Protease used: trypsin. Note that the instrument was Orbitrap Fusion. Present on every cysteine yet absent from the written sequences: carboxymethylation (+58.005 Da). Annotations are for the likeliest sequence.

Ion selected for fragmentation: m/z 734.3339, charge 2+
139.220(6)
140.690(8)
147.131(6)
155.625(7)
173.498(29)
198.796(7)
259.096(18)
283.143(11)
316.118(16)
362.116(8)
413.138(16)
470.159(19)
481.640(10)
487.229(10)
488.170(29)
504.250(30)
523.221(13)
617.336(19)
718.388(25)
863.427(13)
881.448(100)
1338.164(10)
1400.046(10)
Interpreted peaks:
504.25  y4
617.34  y5
718.39  y6
881.45  y7
259.10  b2
316.12  b3
488.17  b5
413.14  b4-H2O
470.16  b5-H2O
Candidate peptides: {"[Formyl]-TEGDGVYTLNNEK": 0.75, "T[Formyl]EGDGVYTLNNEK": 0.15}
The peaks do not settle the modification site.
Neutral mass: 1466.653 Da